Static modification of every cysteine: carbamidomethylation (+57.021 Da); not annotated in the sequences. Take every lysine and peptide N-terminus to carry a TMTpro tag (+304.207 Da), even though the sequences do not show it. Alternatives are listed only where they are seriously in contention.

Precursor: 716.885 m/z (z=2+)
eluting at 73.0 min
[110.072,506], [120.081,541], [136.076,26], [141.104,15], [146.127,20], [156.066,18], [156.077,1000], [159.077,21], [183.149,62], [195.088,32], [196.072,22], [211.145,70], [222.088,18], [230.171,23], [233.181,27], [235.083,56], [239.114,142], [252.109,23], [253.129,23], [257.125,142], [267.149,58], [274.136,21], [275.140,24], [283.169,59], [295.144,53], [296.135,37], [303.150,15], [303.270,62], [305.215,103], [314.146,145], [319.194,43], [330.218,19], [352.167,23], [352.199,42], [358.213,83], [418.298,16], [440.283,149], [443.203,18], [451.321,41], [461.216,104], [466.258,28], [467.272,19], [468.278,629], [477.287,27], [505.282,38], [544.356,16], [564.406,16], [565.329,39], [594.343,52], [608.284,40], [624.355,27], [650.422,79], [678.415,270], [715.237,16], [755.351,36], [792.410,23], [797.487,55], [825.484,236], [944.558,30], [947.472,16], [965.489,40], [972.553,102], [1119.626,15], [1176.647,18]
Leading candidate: YPIFFFGTH
Posterior probability: 0.99
Chemical formula: C67[13C]7H98N12[15N]2O15
Intensity explained: 85%
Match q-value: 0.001
Precursor neutral mass: 1431.755 Da
Termini: one end was not made by the enzyme
Order taken from the database: none
Assignments:
156.077,y1
468.278,b1
120.081,immonium F
110.072,immonium H
678.415,b3
825.484,b4
440.283,a1
314.146,y3
257.125,y2
239.114,y2-H2O
461.216,y4
305.215,cleaved tag
972.553,b5
358.213,internal-PIF
650.422,a3
211.145,internal-PI
183.149,internal-PI-CO
267.149,internal-FF-CO
797.487,a4
295.144,internal-FF
608.284,y5
965.489,y8
565.329,b2
505.282,internal-PIFF
296.135,y3-H2O
755.351,y6
944.558,a5
136.076,immonium Y
352.167,internal-FFG
159.077,internal-GT
443.203,y4-H2O
1176.647,b7
947.472,y8-H2O
1119.626,b6

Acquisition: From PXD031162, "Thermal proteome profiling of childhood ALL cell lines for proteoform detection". Organism of origin: Homo sapiens. Conditions of this sample: material: cells; health: childhood B cell precursor acute lymphoblastic leukemia; extract: soluble protein after heat treatment; fraction: 55. The peptides result from digestion with trypsin. The mass spectrometer used was Q Exactive HF, with HCD as the fragmentation method.